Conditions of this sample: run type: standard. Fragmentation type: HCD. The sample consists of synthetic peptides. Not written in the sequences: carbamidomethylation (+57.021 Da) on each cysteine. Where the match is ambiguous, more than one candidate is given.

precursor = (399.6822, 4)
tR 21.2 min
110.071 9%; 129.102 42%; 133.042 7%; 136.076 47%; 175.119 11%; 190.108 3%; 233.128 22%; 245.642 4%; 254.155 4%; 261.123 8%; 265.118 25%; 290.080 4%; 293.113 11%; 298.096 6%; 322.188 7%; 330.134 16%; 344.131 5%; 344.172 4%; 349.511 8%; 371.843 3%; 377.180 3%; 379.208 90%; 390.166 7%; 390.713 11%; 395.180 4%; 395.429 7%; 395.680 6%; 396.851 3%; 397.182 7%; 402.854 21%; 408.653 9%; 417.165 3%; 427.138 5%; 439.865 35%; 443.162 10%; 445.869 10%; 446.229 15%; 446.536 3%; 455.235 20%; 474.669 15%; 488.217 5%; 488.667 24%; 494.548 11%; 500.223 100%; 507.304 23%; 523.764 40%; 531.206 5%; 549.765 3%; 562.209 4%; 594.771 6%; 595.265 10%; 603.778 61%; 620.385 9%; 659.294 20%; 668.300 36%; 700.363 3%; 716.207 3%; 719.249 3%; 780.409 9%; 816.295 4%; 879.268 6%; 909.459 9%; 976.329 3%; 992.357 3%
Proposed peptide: PYECHECLKGFR
Reliability: 0.99
Precursor error: -1.5 ppm
Intensity explained: 79%
Neutral mass: 1594.700 Da
Residues the ladder does not order: none
Annotated peaks: imm. H at 110.071 | imm. C(cam) at 133.042 | imm. Y at 136.076 | y1 at 175.119 | y3(2+) at 190.108 | a2 at 233.128 | y4-17(2+) at 245.642 | y4(2+) at 254.155 | b2 at 261.123 | int. YE-28 at 265.118 | int. EC at 290.080 | int. YE at 293.113 | int. CH at 298.096 | y2 at 322.188 | b5(2+) at 344.131 | y8(3+) at 349.511 | y3 at 379.208 | b3 at 390.166 | y6(2+) at 390.713 | precursor-18(4+) at 395.180 | precursor-17(4+) at 395.429 | precursor-17(4+) 13C at 395.680 | y9(3+) at 402.854 | b6(2+) at 408.653 | int. ECH at 427.138 | y10(3+) at 445.869 | y7-18(2+) at 446.229 | y7(2+) at 455.235 | b7(2+) at 488.667 | y11(3+) at 500.223 | y4 at 507.304 | y8(2+) at 523.764 | y9-18(2+) at 594.771 | y9-17(2+) at 595.265 | y9(2+) at 603.778 | y5 at 620.385 | y10-18(2+) at 659.294 | y10(2+) at 668.300 | b6 at 816.295 | y7 at 909.459 | b7 at 976.329